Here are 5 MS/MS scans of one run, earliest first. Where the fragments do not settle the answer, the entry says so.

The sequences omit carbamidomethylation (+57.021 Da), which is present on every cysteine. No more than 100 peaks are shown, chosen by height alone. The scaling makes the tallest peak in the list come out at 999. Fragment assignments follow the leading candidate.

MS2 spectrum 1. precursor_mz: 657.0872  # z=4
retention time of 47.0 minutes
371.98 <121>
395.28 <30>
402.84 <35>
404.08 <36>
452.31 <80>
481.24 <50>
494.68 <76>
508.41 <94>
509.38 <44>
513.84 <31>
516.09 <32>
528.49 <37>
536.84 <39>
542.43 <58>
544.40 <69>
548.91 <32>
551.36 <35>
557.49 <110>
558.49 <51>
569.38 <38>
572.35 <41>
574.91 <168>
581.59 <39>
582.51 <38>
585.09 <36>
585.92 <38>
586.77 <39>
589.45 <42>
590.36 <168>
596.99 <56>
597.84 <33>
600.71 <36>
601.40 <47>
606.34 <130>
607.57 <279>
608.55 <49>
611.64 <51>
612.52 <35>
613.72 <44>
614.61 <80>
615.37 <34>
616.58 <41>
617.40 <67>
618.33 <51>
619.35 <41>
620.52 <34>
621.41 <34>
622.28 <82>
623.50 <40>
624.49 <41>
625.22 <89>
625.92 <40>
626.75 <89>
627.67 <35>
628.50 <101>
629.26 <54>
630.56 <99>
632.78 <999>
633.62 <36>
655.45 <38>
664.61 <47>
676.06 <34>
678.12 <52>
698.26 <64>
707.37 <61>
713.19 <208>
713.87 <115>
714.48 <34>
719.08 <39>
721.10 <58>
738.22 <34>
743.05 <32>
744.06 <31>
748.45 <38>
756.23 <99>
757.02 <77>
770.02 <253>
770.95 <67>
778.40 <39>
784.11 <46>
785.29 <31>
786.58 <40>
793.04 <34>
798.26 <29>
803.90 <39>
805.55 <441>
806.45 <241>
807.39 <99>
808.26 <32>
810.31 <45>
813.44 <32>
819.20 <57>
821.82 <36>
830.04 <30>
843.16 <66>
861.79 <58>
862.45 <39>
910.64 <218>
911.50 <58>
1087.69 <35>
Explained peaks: 557.49 y(10)-H3PO4(2+), 606.34 y(10)(2+), 607.57 y(16)(3+), 628.50 b(18)(3+), 632.78 precursor-H3PO4(4+), 713.19 y(12)(2+), 770.02 y(13)(2+), 805.55 y(14)(2+), 910.64 y(16)(2+)
Assignment: VAAGHELQPLAIVDQRPSSRASS[Phospho]R
Reliability: 30%
Close rivals: VAAGHELQPLAIVDQRPSSRAS[Phospho]SR (25%); VAAGHELQPLAIVDQRPSS[Phospho]RASSR (25%); VAAGHELQPLAIVDQRPS[Phospho]SRASSR (15%)

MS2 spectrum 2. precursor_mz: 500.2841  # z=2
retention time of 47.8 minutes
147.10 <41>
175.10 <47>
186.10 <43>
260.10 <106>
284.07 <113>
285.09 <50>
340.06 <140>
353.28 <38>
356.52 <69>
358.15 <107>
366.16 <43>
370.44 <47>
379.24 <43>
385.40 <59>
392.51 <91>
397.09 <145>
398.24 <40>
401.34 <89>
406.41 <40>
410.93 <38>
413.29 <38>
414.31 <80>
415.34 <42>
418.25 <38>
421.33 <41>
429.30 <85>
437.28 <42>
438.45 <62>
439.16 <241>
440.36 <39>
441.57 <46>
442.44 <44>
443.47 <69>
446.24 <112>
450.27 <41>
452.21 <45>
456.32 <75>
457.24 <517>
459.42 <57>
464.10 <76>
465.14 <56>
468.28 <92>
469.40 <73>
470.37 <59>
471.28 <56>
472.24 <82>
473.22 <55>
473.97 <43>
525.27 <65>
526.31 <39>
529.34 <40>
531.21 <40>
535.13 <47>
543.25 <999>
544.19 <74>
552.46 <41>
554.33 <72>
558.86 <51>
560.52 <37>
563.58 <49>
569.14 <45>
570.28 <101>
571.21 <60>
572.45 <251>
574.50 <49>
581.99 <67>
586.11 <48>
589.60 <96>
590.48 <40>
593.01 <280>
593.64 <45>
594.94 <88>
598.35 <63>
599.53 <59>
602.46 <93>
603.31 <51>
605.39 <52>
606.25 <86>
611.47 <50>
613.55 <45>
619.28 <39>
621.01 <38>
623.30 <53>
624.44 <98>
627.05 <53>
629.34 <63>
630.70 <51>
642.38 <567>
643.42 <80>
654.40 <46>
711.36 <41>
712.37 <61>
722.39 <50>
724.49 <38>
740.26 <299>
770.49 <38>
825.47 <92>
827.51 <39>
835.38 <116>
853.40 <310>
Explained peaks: 147.10 y(1), 260.10 y(2), 340.06 b(4)-H2O, 358.15 b(4), 414.31 y(7)(2+), 439.16 b(5)-H2O, 446.24 y(3), 457.24 b(5), 543.25 y(4), 544.19 y(4)+i, 554.33 b(6), 642.38 y(5), 643.42 y(5)+i, 722.39 b(7)-H2O, 740.26 b(7), 770.49 y(6), 827.51 y(7), 835.38 b(8)-H2O, 853.40 b(8)
Assignment: [Formyl]-GSGKVPWLK
Reliability: 65%
Close rivals: GS[Formyl]GKVPWLK (20%)

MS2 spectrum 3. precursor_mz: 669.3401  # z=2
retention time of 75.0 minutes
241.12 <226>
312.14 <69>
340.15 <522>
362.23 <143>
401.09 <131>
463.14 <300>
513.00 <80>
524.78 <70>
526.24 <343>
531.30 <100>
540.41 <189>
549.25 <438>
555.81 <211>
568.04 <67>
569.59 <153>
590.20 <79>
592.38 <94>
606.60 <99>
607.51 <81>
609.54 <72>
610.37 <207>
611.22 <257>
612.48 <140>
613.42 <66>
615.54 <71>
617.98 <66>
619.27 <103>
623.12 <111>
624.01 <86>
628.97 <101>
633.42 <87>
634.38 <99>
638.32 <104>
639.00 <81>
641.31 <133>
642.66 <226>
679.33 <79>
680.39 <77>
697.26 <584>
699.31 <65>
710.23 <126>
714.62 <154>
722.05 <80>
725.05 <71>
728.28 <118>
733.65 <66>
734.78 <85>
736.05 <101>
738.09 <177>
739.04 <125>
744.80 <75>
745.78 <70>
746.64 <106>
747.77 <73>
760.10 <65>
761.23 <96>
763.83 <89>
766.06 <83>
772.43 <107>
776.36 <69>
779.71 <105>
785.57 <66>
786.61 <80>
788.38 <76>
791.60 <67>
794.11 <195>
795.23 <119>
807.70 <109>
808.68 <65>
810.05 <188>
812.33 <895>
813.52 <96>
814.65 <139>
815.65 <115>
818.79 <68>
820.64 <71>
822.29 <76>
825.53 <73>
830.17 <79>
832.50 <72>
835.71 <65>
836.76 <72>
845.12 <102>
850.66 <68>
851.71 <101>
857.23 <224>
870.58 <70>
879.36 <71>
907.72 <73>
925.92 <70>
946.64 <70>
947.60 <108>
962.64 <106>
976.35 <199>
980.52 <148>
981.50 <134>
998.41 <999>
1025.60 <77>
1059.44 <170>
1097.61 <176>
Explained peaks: 241.12 b(2), 312.14 a(3), 340.15 b(3), 362.23 y(3), 463.14 y(4), 526.24 b(4), 549.25 y(9)(2+), 610.37 y(5), 641.31 b(5), 679.33 y(6)-H2O, 697.26 y(6), 710.23 b(6)-H2O, 728.28 b(6), 812.33 y(7), 813.52 y(7)+i, 976.35 b(8), 998.41 y(8), 1059.44 b(9)-H2O, 1097.61 y(9)
Assignment: [Formyl]-VIVWDSFTTNK
Reliability: 85%
Formula: C62H92N14O19
Calculated mass: 1336.6663 Da
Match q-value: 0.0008

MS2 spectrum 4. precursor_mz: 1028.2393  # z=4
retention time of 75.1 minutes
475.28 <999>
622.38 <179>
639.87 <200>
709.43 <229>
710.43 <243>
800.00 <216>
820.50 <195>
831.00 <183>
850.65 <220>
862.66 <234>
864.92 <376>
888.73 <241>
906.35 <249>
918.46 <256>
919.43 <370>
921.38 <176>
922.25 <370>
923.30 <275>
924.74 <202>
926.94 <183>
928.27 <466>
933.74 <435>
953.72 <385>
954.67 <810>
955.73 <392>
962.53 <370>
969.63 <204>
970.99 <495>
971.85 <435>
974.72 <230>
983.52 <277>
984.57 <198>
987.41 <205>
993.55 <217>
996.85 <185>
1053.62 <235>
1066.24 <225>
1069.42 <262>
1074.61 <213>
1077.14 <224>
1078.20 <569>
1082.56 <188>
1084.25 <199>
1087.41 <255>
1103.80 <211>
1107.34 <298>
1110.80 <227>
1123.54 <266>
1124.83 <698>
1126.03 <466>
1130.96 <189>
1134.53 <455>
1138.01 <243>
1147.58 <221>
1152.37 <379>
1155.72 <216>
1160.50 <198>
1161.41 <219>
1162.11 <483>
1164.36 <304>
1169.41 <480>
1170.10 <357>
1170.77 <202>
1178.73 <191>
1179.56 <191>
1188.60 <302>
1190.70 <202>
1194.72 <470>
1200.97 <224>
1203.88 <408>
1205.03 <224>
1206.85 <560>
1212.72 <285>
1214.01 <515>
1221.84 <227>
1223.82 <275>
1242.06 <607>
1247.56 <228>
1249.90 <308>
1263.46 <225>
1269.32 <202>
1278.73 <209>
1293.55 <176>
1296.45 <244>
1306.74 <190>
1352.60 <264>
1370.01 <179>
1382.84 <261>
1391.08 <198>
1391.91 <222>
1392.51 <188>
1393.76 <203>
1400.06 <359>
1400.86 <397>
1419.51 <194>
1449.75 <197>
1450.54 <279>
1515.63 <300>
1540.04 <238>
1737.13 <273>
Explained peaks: 475.28 y(4), 622.38 y(5), 709.43 y(6), 800.00 y(14)(2+), 921.38 b(14)(2+), 922.25 y(17)(2+), 970.99 b(15)(2+), 1077.14 b(17)(2+), 1134.53 y(21)(2+), 1169.41 b(19)(2+), 1212.72 b(20)(2+) or y(10), 1293.55 y(11)-H2O, 1400.06 b(24)(2+)
Assignment: EWYQQTHEQQQQLNVLVLASSSTVVMQDESFPACK with an M+1 precursor
Reliability: 85%
Formula: C178H274N48O60S2
Calculated mass: 4107.9306 Da

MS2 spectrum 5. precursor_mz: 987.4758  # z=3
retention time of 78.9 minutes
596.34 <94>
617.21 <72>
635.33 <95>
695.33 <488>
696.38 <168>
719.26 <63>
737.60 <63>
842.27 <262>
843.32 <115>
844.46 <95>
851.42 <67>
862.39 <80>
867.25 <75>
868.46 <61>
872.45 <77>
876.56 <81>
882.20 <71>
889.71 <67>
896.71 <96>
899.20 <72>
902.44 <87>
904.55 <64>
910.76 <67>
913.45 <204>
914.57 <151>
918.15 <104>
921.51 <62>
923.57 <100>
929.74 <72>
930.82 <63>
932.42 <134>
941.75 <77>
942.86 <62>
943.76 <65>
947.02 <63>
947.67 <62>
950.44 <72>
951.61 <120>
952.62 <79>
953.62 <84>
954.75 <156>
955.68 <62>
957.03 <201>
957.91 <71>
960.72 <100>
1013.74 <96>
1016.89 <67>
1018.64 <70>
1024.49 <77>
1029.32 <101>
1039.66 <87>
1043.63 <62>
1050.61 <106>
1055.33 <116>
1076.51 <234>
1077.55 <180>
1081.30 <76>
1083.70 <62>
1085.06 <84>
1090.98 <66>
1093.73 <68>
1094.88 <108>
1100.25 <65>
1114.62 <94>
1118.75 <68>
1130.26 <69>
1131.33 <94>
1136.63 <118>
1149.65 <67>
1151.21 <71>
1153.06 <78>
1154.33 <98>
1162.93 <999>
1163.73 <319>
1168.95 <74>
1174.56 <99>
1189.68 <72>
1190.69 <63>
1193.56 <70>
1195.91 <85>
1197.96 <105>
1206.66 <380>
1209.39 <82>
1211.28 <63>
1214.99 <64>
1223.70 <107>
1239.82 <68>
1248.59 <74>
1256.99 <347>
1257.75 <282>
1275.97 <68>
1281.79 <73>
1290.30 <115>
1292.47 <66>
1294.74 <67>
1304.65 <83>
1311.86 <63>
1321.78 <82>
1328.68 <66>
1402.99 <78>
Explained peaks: 617.21 b(6)-H2O, 635.33 b(6), 695.33 y(7), 696.38 y(7)+i, 842.27 y(8), 843.32 y(8)+i, 876.56 b(16)-H2O(2+), 902.44 b(9), 913.45 y(9), 914.57 y(9)+i, 1029.32 y(18)(2+), 1076.51 y(10), 1077.55 y(10)+i, 1162.93 y(21)(2+), 1189.68 y(11), 1190.69 y(11)+i, 1256.99 y(23)(2+), 1304.65 y(12)
Assignment: GPYETSPGLLDYLTM[Oxidation]DIYAFPAGHASR with an M+2 precursor
Reliability: 75%
Close rivals: GPYETSP[Oxidation]GLLDYLTMDIYAFPAGHASR with an M+2 precursor (10%)

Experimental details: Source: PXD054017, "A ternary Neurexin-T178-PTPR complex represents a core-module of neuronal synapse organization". The study's record names Mus musculus and Rattus norvegicus. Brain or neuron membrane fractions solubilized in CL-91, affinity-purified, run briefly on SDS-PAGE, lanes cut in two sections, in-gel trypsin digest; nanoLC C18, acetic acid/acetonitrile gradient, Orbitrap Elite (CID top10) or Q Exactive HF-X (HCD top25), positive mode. Sample details: material: brain membrane fraction; treatment: affinity purification with anti-GBRG2; method: Orbitrap Elite, CID top10. Proteolytic enzyme: trypsin. Precursor fragmentation: CID. Low-resolution MS/MS; allow 0.5 m/z on fragment masses.